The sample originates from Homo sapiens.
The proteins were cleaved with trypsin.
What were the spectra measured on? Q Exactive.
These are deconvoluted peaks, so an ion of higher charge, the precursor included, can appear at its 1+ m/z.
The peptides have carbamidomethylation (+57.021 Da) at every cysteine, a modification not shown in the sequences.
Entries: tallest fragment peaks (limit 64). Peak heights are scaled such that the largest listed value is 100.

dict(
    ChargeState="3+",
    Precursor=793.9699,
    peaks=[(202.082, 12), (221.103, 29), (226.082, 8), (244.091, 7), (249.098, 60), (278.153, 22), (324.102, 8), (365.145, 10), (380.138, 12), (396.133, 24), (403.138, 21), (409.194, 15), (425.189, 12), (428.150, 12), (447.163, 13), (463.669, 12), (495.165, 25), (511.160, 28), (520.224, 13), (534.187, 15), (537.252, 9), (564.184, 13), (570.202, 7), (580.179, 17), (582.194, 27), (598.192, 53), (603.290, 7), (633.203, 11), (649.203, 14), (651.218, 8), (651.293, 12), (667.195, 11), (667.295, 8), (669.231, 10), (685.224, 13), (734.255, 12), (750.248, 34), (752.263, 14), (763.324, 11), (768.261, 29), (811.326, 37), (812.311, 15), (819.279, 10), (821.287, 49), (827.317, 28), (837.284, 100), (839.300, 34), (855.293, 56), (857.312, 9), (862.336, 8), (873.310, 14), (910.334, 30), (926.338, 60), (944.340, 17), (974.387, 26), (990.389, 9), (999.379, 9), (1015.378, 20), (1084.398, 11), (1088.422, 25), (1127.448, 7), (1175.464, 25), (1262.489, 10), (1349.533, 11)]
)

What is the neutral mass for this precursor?
2378.888 Da, found by subtracting 1.00728 from the m/z and multiplying the difference by 3.

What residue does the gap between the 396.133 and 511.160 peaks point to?
Difference 115.027, in line with aspartate (D) (residue mass 115.027).

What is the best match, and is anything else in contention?
[Gln->pyro-Glu]-QHM[Oxidation]DSSTSAASSSNYCNQM[Oxidation]MK
Certainty: 95%

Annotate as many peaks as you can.
* 202.082 = internal-SN
* 221.103 = a2
* 249.098 = b2
* 278.153 = y2
* 324.102 = internal-YC
* 365.145 = internal-SNY
* 396.133 = b3
* 403.138 = internal-CNQ
* 425.189 = y3
* 428.150 = b8-18(2+)
* 447.163 = b4-64
* 463.669 = b9-18(2+)
* 511.160 = b4
* 580.179 = b5-18
* 598.192 = b5
* 603.290 = y5-64
* 667.295 = y5
* 685.224 = b6
* 763.324 = y6-64
* 768.261 = b7-18
* 827.317 = y6
* 855.293 = b8-18
* 857.312 = b16(2+)
* 873.310 = b8
* 926.338 = b9-18
* 944.340 = b9
* 990.389 = y7
* 1015.378 = b10
* 1084.398 = b11-18